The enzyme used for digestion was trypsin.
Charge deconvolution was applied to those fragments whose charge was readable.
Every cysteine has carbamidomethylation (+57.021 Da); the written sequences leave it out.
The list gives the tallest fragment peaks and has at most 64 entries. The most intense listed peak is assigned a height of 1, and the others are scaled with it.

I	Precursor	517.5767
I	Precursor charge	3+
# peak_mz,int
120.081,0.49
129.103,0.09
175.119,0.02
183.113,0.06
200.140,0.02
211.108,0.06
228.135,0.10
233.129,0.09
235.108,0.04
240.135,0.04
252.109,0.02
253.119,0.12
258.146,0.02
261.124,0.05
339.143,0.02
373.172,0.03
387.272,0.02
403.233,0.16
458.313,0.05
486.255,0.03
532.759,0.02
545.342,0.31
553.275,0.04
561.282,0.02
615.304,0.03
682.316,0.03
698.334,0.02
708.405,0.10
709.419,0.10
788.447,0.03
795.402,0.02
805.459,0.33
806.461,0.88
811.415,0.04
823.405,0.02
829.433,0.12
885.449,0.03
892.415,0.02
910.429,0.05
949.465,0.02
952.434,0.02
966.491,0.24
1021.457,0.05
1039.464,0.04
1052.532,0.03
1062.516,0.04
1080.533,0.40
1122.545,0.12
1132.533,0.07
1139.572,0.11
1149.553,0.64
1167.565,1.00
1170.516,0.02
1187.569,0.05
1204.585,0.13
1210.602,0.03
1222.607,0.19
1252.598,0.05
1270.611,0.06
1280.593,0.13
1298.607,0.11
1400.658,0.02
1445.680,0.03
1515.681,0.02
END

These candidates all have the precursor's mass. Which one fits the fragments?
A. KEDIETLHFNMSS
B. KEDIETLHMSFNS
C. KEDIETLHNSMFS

C - KEDIETLHNSMFS. Number of matched b and y ions: 7 for A, 7 for B and 11 for C.

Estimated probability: 99%
Peak assignments:
- 120.08: immonium F
- 235.11: y2-H2O
- 240.14: b2-H2O
- 252.11: internal HN
- 253.12: y2
- 258.15: b2
- 339.14: internal HNS
- 373.17: b3
- 486.26: b4
- 615.30: b5
- 698.33: b6-H2O
- 811.42: b7-H2O
- 829.43: b7
- 949.47: b8-NH3
- 966.49: b8
- 1052.53: a9
- 1062.52: b9-H2O
- 1080.53: b9
- 1139.57: a10
- 1149.55: b10-H2O
- 1167.57: b10
- 1270.61: a11
- 1280.59: b11-H2O
- 1298.61: b11
- 1445.68: b12